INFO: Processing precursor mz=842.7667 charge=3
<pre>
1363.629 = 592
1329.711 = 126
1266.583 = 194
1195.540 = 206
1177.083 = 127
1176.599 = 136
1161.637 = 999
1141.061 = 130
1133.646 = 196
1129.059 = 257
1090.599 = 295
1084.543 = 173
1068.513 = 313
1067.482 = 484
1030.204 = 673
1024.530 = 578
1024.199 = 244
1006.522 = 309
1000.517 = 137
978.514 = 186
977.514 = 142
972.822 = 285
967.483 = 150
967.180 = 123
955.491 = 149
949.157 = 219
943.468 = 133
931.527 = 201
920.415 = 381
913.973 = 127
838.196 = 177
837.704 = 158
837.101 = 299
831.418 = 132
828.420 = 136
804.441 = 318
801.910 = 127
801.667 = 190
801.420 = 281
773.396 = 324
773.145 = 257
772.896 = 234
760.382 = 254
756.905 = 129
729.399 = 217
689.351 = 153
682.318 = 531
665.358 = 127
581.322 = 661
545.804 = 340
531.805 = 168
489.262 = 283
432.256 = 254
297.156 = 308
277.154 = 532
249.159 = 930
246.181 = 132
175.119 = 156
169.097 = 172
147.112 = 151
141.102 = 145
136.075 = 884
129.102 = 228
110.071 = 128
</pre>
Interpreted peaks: [(175.12, "y1"), (756.91, "y12 2+"), (913.97, "y15 2+"), (1129.06, "y19 2+"), (828.42, "b7"), (955.49, "b16 2+"), (1084.54, "b18 2+"), (1141.06, "b19 2+"), (1176.60, "b20 2+"), (277.15, "b5-H2O 2+"), (837.10, "p-NH3 3+")]
Sequences that fit:
1. LRAETEQGEQQRQLLEEELAR, probability 0.90
PTMs: none | Error: -2.0 ppm | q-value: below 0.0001 | Precursor neutral mass: 2525.278 Da | Residues the ladder does not order: L1-R2, A3-E6, G8-E9, Q10-E16

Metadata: The study covers Homo sapiens and Mus musculus. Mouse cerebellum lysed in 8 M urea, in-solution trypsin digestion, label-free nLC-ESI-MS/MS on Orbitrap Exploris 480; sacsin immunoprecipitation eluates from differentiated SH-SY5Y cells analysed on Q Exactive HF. The sample was digested using trypsin. Acquired with HCD fragmentation.